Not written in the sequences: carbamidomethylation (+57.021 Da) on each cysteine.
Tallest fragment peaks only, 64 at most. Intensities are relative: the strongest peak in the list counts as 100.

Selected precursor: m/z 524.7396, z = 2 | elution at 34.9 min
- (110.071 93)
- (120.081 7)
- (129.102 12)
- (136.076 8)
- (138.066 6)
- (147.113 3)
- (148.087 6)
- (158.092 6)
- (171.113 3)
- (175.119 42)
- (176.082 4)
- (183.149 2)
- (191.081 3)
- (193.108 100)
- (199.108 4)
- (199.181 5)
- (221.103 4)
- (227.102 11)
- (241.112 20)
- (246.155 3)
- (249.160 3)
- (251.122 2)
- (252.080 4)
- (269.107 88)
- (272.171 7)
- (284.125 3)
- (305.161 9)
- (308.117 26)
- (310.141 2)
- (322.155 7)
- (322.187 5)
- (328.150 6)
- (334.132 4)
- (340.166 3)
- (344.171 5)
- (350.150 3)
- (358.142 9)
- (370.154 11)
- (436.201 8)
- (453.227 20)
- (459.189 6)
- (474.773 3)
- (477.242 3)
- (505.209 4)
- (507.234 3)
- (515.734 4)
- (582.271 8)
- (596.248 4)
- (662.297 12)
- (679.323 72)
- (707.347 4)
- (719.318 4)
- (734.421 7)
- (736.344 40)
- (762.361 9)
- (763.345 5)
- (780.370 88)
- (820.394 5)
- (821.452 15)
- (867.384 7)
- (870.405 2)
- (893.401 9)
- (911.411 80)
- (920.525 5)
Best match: HMTPEMFR
Match probability: 0.99
Modifications: none | Molecular formula: C45H69N13O12S2 | Theoretical neutral mass: 1047.4630 Da | Error: +1.6 ppm | Species: Homo sapiens | Stretches of unproven order: none
Assignments: 110.071 imm H, 120.081 imm F, 158.092 y1-NH3, 171.113 internal-TP-CO, 175.119 y1, 199.108 internal-TP, 227.102 internal-PE, 241.112 a2, 269.107 b2, 305.161 y2-NH3, 310.141 internal-TPE-H2O, 322.187 y2, 328.150 internal-TPE, 340.166 y5++, 358.142 internal-PEM, 370.154 b3, 436.201 y3-NH3, 453.227 y3, 459.189 internal-MTPE, 505.209 internal-PEMF, 515.734 prec-H2O++, 582.271 y4, 596.248 b5, 662.297 y5-NH3, 679.323 y5, 762.361 y6-H2O, 763.345 y6-NH3, 780.370 y6, 893.401 y7-H2O, 911.411 y7

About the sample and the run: The sample was obtained from Homo sapiens. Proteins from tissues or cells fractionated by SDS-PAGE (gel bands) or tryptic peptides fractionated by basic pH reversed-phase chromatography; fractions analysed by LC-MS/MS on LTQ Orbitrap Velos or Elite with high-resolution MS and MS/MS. Experimental condition: clinical group: histologically normal; time: adult; material: B cells; extract: basic reversed-phase peptide fractionation; method: basic reversed-phase fractionation, LTQ Orbitrap Elite; fraction: 10. Dissociation method: HCD.